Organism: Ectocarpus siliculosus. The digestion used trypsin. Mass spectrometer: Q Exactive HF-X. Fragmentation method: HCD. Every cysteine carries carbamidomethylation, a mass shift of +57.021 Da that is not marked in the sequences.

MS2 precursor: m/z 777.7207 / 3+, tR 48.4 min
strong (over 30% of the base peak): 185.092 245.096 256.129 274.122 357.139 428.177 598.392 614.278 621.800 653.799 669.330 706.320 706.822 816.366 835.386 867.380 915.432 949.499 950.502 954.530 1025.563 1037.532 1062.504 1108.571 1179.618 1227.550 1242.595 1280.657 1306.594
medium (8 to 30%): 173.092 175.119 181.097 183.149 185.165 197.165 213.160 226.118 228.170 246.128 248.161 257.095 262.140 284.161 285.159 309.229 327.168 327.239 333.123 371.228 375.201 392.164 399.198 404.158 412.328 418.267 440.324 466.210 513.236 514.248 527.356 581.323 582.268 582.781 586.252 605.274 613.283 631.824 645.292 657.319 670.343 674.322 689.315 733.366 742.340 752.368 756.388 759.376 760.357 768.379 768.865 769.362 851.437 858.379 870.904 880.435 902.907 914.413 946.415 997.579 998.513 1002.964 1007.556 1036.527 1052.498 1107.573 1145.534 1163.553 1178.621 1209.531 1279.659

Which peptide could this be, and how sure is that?
KVVISAPSGDAPM(+15.99)FVM(+15.99)GVNHDK
Match probability: 99%
Not ruled out: none close

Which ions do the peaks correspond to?
m/z 228.17: b2
m/z 256.13: int(SAP)
m/z 262.14: y2
m/z 309.23: b3-H2O
m/z 327.24: b3
m/z 357.14: int(PSGD)
m/z 371.23: int(VISA)
m/z 392.16: int(PM(+15.99)F)
m/z 399.20: y3
m/z 412.33: a4
m/z 428.18: int(PSGDA)
m/z 440.32: b4
m/z 513.24: y4
m/z 527.36: b5
m/z 598.39: b6
m/z 605.27: y10^2+
m/z 621.80: y11-CH4SO^2+
m/z 645.29: y11-NH3^2+
m/z 653.80: y11^2+
m/z 657.32: y12-CH4SO^2+
m/z 669.33: y6
m/z 689.32: y12^2+
m/z 752.37: y7-CH4SO
m/z 756.39: precursor-CH4SO^3+
m/z 816.37: y7
m/z 835.39: y16-CH4SO^2+
m/z 851.44: y8-CH4SO
m/z 858.38: y16-H2O^2+
m/z 867.38: y16^2+
m/z 870.90: y17-CH4SO^2+
m/z 902.91: y17^2+
m/z 915.43: y8
m/z 946.42: y18^2+
m/z 954.53: b10
m/z 1002.96: y19^2+
m/z 1007.56: b11-H2O
m/z 1025.56: b11
m/z 1052.50: y20^2+
m/z 1062.50: y9
m/z 1145.53: y10-CH4SO
m/z 1209.53: y10
m/z 1242.60: y11-CH4SO
m/z 1306.59: y11

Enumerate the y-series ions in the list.
y2, y3, y4, y6, y7, y8, y9, y10, y11, y12, y16, y17, y18, y19 and y20.

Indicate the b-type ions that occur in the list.
b2, b3, b4, b5, b6, b10 and b11.

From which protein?
Glyceraldehyde-3-phosphate dehydrogenase (Esi_0378_0002, D7FZL5), residues 117 to 138.